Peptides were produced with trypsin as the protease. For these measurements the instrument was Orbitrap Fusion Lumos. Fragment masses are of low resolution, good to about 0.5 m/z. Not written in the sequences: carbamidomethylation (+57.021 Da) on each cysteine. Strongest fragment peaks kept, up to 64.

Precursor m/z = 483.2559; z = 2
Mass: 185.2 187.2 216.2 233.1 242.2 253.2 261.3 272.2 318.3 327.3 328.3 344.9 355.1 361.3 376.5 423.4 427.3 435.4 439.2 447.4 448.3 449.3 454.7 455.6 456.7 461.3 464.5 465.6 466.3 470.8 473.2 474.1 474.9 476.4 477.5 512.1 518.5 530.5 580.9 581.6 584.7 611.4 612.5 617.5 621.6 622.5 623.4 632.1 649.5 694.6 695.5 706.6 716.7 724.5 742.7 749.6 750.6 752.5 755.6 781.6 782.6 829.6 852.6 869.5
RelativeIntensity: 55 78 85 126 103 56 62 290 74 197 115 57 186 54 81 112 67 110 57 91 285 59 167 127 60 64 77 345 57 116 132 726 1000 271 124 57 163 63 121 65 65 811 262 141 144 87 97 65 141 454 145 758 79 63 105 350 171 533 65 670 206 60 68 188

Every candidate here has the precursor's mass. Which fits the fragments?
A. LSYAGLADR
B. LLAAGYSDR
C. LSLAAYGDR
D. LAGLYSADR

Which one? D, LAGLYSADR. b and y ions with a match: 4 for A, 1 for B, 3 for C and 10 for D.

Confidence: secure
Fragment annotation: 185.2 b2 | 242.2 b3 | 272.2 y2-H2O | 361.3 y3 | 448.3 y4 | 449.3 y4 iso1 | 474.1 parent-H2O++ | 518.5 b5 | 611.4 y5 | 612.5 y5 iso1 | 724.5 y6 | 781.6 y7 | 782.6 y7 iso1 | 852.6 y8